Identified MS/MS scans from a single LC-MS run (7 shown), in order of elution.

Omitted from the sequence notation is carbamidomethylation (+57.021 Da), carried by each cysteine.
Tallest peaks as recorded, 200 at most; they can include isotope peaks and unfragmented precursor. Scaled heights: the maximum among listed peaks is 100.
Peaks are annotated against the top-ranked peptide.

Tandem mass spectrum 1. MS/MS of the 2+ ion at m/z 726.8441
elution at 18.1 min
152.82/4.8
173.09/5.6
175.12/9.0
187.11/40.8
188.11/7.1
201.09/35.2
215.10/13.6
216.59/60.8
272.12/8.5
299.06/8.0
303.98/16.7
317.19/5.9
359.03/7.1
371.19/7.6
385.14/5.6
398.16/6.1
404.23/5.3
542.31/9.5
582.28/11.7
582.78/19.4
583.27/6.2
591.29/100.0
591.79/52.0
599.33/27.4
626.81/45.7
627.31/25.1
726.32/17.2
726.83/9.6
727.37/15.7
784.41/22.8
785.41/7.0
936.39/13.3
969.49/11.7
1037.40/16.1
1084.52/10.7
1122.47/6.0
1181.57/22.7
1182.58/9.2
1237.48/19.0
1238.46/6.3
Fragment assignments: y_1+ +R 175.12, y_3+ +AA 317.19, y_5+ +PQ 542.31, y_6+ +G 599.33, y_8+ +GQ 784.41, y_10+ +GQ 969.49, y_11+ +D 1084.52, y_12+ +P 1181.57, y_12++ 591.29, y_13++ +A 626.81, b_2+ +AE 201.09, b_3+ +A 272.12, y_12-H2O++ 582.28, y_12-NH3++ 582.78, a_2+ 173.09, y_12++ M+1 591.79, y_13++ M+1 627.31, y_8+ M+1 785.41
First choice: AEAPDGQGQGPQAAR (prob. 99%)
Modifications: none; Formula: C58H93N21O23; Theoretical neutral mass: 1451.6753 Da

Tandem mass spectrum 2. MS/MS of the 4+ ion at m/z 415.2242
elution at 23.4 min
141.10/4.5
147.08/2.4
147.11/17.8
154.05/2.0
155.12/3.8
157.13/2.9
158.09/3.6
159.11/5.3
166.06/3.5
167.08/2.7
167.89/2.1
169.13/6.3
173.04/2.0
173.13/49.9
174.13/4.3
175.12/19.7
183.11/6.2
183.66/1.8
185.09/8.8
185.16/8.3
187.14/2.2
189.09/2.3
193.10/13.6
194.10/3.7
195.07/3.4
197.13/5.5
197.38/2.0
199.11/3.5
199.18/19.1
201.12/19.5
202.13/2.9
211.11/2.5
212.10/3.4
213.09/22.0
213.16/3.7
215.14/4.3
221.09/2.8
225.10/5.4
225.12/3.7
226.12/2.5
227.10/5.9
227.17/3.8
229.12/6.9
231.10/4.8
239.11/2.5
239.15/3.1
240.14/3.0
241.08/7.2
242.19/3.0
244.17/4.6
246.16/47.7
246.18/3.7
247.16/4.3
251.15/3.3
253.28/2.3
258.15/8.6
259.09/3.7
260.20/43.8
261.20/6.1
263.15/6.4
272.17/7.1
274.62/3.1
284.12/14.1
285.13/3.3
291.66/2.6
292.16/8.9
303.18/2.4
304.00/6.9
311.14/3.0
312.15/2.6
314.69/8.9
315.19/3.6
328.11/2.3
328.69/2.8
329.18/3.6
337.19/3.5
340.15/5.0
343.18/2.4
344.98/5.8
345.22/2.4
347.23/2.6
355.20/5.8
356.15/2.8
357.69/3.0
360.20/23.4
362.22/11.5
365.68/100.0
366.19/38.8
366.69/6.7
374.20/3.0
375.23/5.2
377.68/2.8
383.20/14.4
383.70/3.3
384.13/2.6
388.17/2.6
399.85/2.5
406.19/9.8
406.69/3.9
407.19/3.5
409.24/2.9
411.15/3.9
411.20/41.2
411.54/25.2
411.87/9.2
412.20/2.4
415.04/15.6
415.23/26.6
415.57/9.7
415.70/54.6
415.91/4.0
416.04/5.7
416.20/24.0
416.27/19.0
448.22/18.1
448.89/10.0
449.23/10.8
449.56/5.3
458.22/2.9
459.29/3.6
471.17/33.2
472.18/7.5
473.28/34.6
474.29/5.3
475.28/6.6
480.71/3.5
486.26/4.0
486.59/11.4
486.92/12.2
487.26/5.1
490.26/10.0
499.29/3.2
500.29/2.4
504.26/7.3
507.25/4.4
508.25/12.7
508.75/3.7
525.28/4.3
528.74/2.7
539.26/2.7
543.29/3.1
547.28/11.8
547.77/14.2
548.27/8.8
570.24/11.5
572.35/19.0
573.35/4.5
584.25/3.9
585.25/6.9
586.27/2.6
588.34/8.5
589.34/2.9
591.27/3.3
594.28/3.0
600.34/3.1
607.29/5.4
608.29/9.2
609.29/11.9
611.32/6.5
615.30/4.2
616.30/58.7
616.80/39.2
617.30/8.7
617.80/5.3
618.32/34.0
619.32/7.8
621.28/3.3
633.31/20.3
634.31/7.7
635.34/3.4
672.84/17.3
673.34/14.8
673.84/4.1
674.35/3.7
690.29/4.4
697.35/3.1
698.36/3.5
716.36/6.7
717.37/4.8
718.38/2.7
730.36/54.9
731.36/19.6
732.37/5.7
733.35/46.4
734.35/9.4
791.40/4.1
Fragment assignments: y_1+ +R 175.12, y_2+ +P 272.17, y_5+ +TTH 611.32, y_8++ +RPD 490.26, y_9++ +D 547.77, y_10++ +H 616.30, y_10+++ 411.20, y_11++ +I 672.84, y_11+++ 448.89, y_12+++ +I 486.59, b_2+ +TV 201.12, y_1-NH3+ 158.09, y_10-H2O++ 607.29, b_2-H2O+ 183.11, a_2+ 173.13, a_2+ M+1 174.13, b_2+ M+1 202.13, y_10+++ M+1 411.54, y_10+++ M+2 411.87, y_10+++ M+3 412.20, y_11+++ M+1 449.23, y_11+++ M+2 449.56, y_12+++ M+1 486.92, y_12+++ M+2 487.26, y_9++ M+1 548.27, y_10++ M+1 616.80, y_10++ M+2 617.30, y_10++ M+3 617.80, y_11++ M+1 673.34, y_11++ M+2 673.84, y_11++ M+3 674.35
First choice: TVIIHDRPDTTHPR (prob. 99%)
Modifications: none; Formula: C71H116N24O22; Theoretical neutral mass: 1656.8696 Da
Likely interfering peptide: VPEEDLK [z=2] - y_1+ 147.11, b_2+ 197.13, y_2+ 260.20, y_3+ 375.23, y_4+ 504.26, b_5+ 570.24, y_5+ 633.31, y_6+ 730.36

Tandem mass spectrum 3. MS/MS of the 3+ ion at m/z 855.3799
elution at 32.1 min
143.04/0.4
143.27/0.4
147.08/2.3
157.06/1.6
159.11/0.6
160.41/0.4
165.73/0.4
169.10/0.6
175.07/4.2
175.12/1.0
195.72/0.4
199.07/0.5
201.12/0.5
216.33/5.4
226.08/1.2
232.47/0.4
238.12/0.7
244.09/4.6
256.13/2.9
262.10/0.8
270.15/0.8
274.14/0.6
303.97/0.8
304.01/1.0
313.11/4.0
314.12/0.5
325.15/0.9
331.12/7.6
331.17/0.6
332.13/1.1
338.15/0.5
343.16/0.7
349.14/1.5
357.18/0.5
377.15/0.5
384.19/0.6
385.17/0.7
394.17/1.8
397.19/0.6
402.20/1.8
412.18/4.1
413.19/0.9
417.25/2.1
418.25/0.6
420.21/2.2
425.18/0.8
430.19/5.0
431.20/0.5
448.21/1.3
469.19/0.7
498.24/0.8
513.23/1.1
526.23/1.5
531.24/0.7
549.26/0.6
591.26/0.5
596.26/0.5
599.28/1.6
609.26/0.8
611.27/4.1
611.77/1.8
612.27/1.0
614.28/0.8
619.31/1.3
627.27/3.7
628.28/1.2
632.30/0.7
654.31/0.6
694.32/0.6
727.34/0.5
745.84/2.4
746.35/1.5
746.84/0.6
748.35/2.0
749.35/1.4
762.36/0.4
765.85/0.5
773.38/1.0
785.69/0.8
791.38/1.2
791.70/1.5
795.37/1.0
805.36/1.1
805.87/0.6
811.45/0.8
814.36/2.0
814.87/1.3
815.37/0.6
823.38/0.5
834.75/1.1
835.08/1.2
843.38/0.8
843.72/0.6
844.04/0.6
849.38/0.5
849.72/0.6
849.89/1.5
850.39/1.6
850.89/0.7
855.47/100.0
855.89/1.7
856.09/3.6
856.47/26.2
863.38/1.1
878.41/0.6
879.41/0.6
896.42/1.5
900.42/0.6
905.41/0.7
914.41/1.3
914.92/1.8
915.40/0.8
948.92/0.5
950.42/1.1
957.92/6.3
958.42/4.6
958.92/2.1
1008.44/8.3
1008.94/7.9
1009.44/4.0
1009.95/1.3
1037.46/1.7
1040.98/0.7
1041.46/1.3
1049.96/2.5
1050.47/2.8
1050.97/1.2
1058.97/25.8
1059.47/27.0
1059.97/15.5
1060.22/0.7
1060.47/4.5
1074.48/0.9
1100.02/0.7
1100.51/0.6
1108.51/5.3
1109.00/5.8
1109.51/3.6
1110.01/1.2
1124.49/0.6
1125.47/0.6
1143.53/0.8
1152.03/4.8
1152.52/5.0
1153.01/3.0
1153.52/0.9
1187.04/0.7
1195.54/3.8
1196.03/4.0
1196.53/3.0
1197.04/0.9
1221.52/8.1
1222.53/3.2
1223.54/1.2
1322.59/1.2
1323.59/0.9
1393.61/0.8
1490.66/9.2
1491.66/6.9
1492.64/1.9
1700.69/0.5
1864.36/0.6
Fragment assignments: y_1+ +R 175.12, y_3+ +LE 417.25, y_5+ +SD 619.31, y_6+ +E 748.35, y_7+ +D 863.38, y_8+ +S 950.42, y_9+ +S 1037.46, y_10+ +S 1124.49, y_11+ +P 1221.52, y_11++ 611.27, y_12+ +T 1322.59, y_13+ +A 1393.61, y_14+ +P 1490.66, y_14++ 745.84, y_15++ +H 814.36, y_16++ +A 849.89, y_17++ +E 914.41, y_18++ +S 957.92, y_19++ +T 1008.44, y_20++ +T 1058.97, y_21++ +V 1108.51, y_22++ +S 1152.03, y_23++ +S 1195.54, b_2+ +SS 175.07, b_3+ +S 262.10, b_4+ +S 349.14, b_5+ +V 448.21, b_6+ +T 549.26, b_11+ 1074.48, y_15-H2O++ 805.36, y_17-H2O++ 905.41, y_18-H2O++ 948.92, y_20-H2O++ 1049.96, y_22-NH3++ 1143.53, y_23-NH3++ 1187.04, b_2-H2O+ 157.06, b_3-H2O+ 244.09, b_4-H2O+ 331.12, b_5-H2O+ 430.19, b_6-H2O+ 531.24, b_7-H2O+ 632.30, a_2+ 147.08, p-H2O+++ 849.38, int(PA) 169.10, int(VT) 201.12, int(SSV-H2O) 256.13, int(PAT) 270.15, int(SSV) 274.14, int(EAH) 338.15, int(ATPS) 357.18, int(SEAH) 425.18, b_4-H2O+ M+1 332.13, y_3+ M+1 418.25, b_5-H2O+ M+1 431.20, y_11++ M+1 611.77, y_11++ M+2 612.27, y_15-H2O++ M+1 805.87, y_15++ M+1 814.87, y_15++ M+2 815.37, p-H2O+++ M+1 849.72, y_16++ M+1 850.39, y_16++ M+2 850.89, y_18++ M+1 958.42, y_18++ M+2 958.92, y_19++ M+1 1008.94, y_19++ M+2 1009.44, y_19++ M+3 1009.95, y_20-H2O++ M+1 1050.47, y_20-H2O++ M+2 1050.97, y_20++ M+1 1059.47, y_20++ M+2 1059.97, y_20++ M+3 1060.47, y_21++ M+1 1109.00, y_21++ M+2 1109.51, y_21++ M+3 1110.01, y_22++ M+1 1152.52, y_11+ M+1 1222.53, y_11+ M+2 1223.54, y_12+ M+1 1323.59, y_14+ M+1 1491.66
First choice: SSSSVTTSEAHPATPSSSDESDLER (prob. 99%)
Modifications: none; Formula: C101H162N30O48; Theoretical neutral mass: 2563.1158 Da

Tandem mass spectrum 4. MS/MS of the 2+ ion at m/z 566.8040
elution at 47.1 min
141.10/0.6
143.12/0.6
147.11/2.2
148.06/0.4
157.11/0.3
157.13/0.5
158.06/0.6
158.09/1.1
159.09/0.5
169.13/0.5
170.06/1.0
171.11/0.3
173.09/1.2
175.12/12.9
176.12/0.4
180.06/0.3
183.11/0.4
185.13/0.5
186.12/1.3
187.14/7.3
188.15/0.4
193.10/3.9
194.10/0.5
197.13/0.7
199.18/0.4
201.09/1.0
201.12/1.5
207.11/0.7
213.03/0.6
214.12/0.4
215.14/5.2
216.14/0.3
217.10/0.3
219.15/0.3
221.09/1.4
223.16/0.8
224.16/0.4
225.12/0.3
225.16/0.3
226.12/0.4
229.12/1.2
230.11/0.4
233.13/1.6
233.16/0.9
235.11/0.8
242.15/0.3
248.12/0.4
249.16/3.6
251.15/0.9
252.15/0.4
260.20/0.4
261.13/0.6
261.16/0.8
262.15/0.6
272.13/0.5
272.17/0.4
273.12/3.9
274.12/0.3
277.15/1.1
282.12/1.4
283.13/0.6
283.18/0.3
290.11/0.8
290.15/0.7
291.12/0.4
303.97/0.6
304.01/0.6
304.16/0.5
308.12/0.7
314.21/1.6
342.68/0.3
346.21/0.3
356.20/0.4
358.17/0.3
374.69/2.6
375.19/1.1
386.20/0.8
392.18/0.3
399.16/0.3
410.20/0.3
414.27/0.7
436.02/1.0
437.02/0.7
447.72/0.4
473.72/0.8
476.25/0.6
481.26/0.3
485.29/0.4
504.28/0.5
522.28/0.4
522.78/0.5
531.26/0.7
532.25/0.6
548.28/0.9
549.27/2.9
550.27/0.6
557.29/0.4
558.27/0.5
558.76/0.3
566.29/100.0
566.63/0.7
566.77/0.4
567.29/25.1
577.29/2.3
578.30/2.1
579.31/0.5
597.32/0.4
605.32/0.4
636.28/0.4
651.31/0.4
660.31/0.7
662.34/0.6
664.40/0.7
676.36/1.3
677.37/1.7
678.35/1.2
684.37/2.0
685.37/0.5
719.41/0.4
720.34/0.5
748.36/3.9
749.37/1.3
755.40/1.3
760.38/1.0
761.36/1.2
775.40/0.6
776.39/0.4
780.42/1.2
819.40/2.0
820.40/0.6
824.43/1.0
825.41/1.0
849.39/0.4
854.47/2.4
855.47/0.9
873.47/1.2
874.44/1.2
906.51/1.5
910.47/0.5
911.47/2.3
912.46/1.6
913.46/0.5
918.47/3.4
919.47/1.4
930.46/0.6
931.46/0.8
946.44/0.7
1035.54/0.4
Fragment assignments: y_1+ +R 175.12, y_2+ +S 262.15, y_4+ +LE 504.28, y_5+ +M[+15.9949] 651.31, y_6+ +P 748.36, y_6++ 374.69, y_7+ +A 819.40, y_7++ 410.20, y_8+ +V 918.47, b_2+ +TI 215.14, b_3+ +V 314.21, y_1-H2O+ 157.11, y_1-NH3+ 158.09, y_6-CH4SO+ 684.37, y_7-CH4SO+ 755.40, y_8-CH4SO+ 854.47, b_2-H2O+ 197.13, a_2+ 187.14, y_1+ M+1 176.12, a_2+ M+1 188.15, b_2+ M+1 216.14, y_6++ M+1 375.19, y_6-CH4SO+ M+1 685.37, y_6+ M+1 749.37, y_7+ M+1 820.40, y_8-CH4SO+ M+1 855.47, y_8+ M+1 919.47
First choice: TIVAPM[+15.9949]LESR (prob. 99%)
Modifications: oxidation on M6; Formula: C48H85N13O16S; Theoretical neutral mass: 1131.5958 Da

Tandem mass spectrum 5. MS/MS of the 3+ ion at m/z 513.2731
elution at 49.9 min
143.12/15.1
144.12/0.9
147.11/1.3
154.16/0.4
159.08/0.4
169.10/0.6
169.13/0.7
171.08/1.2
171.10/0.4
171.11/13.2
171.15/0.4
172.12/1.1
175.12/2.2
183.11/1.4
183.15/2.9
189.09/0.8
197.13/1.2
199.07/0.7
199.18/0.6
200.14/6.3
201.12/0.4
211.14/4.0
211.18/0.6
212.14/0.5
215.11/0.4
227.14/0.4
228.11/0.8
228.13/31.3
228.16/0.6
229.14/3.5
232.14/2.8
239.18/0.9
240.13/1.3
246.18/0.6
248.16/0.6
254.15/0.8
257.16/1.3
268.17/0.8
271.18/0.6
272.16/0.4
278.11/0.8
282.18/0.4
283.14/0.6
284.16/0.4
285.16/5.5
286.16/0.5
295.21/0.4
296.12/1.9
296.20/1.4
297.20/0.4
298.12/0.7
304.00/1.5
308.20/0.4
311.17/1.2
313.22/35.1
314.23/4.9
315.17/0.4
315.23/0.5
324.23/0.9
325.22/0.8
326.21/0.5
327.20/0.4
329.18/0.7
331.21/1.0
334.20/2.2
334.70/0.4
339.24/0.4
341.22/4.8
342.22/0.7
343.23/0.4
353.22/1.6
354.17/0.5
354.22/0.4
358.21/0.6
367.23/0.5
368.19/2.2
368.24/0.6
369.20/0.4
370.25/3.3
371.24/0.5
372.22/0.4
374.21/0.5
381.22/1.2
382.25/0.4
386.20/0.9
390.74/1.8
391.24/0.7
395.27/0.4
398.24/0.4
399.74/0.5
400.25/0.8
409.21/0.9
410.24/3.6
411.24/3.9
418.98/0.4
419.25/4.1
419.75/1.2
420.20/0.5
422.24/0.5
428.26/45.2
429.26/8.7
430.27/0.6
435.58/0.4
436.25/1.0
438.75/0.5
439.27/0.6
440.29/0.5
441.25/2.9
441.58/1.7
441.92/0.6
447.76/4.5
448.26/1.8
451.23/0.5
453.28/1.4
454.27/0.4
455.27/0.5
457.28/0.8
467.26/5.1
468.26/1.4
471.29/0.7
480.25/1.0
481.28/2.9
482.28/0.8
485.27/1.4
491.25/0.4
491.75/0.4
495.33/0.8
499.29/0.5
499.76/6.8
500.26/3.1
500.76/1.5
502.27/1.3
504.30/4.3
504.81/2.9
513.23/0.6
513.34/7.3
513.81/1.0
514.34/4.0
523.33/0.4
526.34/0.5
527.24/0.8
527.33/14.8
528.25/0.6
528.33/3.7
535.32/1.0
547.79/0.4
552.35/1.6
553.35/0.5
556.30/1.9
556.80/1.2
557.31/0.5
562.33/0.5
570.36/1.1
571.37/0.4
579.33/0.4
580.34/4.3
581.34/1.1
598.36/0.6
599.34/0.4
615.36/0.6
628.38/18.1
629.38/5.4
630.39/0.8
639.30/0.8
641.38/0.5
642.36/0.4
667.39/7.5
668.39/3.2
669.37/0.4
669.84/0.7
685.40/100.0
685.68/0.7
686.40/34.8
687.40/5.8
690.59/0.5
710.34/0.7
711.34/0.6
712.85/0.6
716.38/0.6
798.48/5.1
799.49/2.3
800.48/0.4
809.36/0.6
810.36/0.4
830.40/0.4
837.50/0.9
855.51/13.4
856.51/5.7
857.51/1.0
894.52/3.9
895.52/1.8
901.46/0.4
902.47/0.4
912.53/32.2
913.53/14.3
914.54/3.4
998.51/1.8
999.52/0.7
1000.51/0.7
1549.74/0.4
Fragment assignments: y_1+ +K 147.11, y_2+ +T 248.16, y_4+ +TM 480.25, y_5+ +V 579.33, y_6+ +H 716.38, y_8+ +AN 901.46, y_8++ 451.23, y_9+ +P 998.51, y_9++ 499.76, y_10++ +L 556.30, y_12+++ +PL 441.25, y_9-NH3++ 491.25, y_10-NH3++ 547.79, b_2-H2O+ 199.07, b_3-H2O+ 296.12, b_4-H2O+ 409.21, a_2+ 189.09, y_12+++ M+1 441.58, y_12+++ M+2 441.92, y_9-NH3++ M+1 491.75, y_9++ M+1 500.26, y_9++ M+2 500.76, y_10++ M+1 556.80, y_10++ M+2 557.31, y_8+ M+1 902.47, y_9+ M+1 999.52
First choice: ESPLLPANHVTMTK (prob. 90%)
Modifications: none; Formula: C67H112N18O21S; Theoretical neutral mass: 1536.7970 Da

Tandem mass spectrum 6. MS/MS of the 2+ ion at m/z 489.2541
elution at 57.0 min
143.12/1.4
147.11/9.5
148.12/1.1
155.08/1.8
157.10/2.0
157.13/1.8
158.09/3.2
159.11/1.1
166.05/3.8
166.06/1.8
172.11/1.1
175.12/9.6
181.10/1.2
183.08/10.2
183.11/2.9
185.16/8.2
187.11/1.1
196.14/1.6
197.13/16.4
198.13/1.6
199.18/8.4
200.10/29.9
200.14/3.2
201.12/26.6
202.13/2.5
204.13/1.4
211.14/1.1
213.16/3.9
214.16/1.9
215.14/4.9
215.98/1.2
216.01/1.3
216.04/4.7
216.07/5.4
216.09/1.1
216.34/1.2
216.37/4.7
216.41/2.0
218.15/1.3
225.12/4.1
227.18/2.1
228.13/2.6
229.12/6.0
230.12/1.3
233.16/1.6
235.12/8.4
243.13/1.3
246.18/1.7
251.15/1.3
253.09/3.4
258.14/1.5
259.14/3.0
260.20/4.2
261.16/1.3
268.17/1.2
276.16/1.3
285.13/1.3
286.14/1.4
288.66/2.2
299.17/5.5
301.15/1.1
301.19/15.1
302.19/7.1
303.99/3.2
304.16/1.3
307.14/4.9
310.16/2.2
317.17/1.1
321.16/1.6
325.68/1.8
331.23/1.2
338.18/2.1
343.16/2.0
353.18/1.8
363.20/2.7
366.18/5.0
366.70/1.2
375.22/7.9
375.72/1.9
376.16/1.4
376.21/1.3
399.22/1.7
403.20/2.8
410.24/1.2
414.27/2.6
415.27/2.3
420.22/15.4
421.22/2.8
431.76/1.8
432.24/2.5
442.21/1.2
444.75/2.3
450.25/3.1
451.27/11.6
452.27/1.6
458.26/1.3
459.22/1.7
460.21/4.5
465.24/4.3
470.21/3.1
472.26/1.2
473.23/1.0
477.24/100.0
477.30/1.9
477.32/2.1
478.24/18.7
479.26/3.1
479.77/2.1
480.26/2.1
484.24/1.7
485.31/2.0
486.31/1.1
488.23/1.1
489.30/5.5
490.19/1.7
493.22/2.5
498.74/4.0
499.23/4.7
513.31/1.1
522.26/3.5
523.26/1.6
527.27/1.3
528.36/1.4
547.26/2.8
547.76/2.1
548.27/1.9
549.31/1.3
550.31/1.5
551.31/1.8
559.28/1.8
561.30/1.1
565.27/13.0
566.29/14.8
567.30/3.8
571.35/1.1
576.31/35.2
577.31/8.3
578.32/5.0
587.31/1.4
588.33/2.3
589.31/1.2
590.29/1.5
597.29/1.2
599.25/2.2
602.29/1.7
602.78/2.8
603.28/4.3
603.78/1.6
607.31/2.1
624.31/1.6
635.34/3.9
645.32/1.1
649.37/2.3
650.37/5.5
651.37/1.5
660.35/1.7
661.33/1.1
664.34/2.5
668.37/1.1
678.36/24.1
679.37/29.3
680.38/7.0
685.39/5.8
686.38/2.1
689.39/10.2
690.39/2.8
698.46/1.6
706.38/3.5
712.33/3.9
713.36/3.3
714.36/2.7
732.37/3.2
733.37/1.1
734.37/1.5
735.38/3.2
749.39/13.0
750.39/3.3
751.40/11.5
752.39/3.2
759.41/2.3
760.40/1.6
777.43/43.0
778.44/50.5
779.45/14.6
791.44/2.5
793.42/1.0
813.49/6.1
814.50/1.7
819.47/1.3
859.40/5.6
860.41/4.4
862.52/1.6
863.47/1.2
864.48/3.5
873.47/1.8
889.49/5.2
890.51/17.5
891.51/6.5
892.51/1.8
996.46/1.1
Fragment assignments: y_1+ +K 147.11, y_2+ +I 260.20, y_3+ +D 375.22, y_4+ +M[+15.9949] 522.26, y_5+ +L 635.34, y_6+ +N 749.39, b_2+ +DL 229.12, b_3+ +N 343.16, b_5+ +LM[+15.9949] 603.28, y_4-CH4SO+ 458.26, y_5-CH4SO+ 571.35, y_6-CH4SO+ 685.39, y_6-NH3+ 732.37, a_2+ 201.12, y_1+ M+1 148.12, a_2+ M+1 202.13, b_2+ M+1 230.12, y_4+ M+1 523.26, y_6-NH3+ M+1 733.37, y_6+ M+1 750.39
First choice: DLNLM[+15.9949]DIK (prob. 90%)
Modifications: oxidation on M5; Formula: C41H72N10O15S; Theoretical neutral mass: 976.4899 Da
Likely interfering peptide: EIQPHFLEYCK [z=3] - b_2+ 243.13, y_2+ 307.14, y_3+ 470.21, y_4+ 599.25, y_5+ 712.33, y_6+ 859.40, y_7+ 996.46

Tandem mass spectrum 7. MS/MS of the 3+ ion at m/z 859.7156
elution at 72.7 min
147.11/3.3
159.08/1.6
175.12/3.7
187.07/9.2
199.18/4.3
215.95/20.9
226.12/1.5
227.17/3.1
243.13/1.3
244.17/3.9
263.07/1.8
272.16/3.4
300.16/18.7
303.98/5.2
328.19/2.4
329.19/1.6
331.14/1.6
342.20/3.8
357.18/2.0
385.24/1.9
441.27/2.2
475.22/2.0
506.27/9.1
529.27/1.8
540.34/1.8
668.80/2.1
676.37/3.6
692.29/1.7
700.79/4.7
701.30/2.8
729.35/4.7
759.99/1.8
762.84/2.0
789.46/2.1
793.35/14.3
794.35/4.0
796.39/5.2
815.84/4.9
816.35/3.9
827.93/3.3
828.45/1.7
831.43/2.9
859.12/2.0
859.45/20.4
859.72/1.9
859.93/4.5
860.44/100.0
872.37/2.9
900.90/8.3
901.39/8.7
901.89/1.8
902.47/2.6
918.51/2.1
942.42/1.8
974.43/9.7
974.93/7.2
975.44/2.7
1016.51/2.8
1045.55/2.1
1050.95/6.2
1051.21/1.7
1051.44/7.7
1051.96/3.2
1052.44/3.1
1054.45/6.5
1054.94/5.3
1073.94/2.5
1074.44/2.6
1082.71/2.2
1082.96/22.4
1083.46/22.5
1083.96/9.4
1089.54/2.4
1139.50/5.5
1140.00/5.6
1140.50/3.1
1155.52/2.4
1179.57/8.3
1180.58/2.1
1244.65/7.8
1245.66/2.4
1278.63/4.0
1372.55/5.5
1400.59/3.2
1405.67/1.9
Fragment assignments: y_1+ +R 175.12, y_7+ 793.35, y_13+ 1400.59, y_13++ 700.79, y_15++ +TE 815.84, y_16++ +L 872.37, y_17++ +G 900.90, y_18++ +F 974.43, y_19++ +C 1054.45, y_20++ +G 1082.96, y_21++ +L 1139.50, b_2+ +GE 187.07, b_3+ +L 300.16, y_13-CH4SO++ 668.80, y_13-NH3++ 692.29, y_20-CH4SO++ 1050.95, y_20-H2O++ 1073.94, a_2+ 159.08, a_3+ 272.16, int(LL-CO) 199.18, int(LL) 227.17, int(EL) 243.13, int(LGC) 331.14, y_13++ M+1 701.30, y_7+ M+1 794.35, y_17++ M+1 901.39, y_17++ M+2 901.89, y_18++ M+1 974.93, y_19++ M+1 1054.94, y_20-H2O++ M+1 1074.44, y_20++ M+1 1083.46, y_20++ M+2 1083.96, y_21++ M+1 1140.00, y_21++ M+2 1140.50
First choice: GELLGCFGLTEPNHGSDPSGM[+15.9949]ETR (prob. 90%)
Modifications: oxidation on M21; Formula: C106H165N31O40S2; Theoretical neutral mass: 2576.1272 Da

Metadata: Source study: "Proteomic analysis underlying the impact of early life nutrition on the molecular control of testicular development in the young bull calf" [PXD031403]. The origin of the sample is Bos taurus. Conditions of this sample: material: testes parenchyma. Cleaved with trypsin. Instrument = Q Exactive; fragmentation = HCD.